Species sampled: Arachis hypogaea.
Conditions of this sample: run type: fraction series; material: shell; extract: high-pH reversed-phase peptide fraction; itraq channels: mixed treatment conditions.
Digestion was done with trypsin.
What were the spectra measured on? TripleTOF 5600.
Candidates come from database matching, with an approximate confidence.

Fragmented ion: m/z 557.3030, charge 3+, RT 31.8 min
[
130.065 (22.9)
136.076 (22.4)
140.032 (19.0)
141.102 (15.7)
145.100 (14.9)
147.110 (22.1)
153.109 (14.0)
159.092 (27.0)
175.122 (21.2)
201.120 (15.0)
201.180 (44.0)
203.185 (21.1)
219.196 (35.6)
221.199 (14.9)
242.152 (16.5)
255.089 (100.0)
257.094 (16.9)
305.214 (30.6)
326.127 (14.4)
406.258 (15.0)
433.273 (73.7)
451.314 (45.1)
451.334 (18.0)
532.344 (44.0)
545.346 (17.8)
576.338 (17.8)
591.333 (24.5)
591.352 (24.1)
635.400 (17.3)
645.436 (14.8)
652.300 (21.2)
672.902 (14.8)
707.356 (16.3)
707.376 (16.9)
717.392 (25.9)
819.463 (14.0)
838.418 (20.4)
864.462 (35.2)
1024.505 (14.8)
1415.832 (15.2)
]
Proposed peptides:
#1 [iTRAQ8plex]-PSSMVFGDLAVSR (0.90)
PTMs: an iTRAQ 8-plex tag on the N-terminus
Calculated monoisotopic mass: 1668.8812 Da
Share of listed intensity explained: 17%
Cleavages seen: 6 of 12
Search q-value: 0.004
Observed mass: 1668.887 Da
Order not shown by the fragments: P1-S3, G7-D8, L9-S12
Assignments:
m/z 175.122: y1
m/z 305.214: tag ion
m/z 545.346: y5
m/z 576.338: b3
m/z 707.376: b4
m/z 717.392: y7
m/z 864.462: y8